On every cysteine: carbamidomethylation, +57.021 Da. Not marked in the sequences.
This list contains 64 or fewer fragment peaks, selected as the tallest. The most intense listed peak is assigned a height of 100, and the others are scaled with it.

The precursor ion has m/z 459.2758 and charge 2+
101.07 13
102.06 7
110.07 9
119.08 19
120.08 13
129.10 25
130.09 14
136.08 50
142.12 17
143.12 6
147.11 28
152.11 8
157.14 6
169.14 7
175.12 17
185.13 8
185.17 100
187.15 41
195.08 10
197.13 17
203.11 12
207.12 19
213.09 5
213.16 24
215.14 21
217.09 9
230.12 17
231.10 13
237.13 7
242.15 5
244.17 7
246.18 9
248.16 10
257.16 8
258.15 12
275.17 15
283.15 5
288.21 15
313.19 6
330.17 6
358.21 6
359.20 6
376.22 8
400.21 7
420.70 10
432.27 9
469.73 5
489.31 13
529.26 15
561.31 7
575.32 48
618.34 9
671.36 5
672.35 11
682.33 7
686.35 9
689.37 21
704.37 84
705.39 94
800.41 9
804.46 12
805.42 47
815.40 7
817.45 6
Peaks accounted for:
mz,ion
147.11,y1
248.16,y2
376.22,y3
489.31,y4
705.39,y6
804.46,y7
213.16,b2
129.10,y1-H2O
130.09,y1-NH3
358.21,y3-H2O
359.20,y3-NH3
185.17,a2
330.17,int SEI
101.07,imm Q
102.06,imm E
Proposed peptides:
#1 LVSEIQTK, 99%
Modified residues: none; Molecular formula: C40H72N10O14; Calculated mass: 916.5229 Da; Mass error: +15.4 ppm; Intensity explained: 33%; Bond coverage: 6 of 7; Species: Brochothrix thermosphacta; Observed mass: 916.537 Da

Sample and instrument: Sample details: material: bacterial cells; medium: meat simulation medium; time: exponential growth phase. The digest was prepared with trypsin. Tandem mass spectra were obtained on Q Exactive HF-X by means of HCD fragmentation.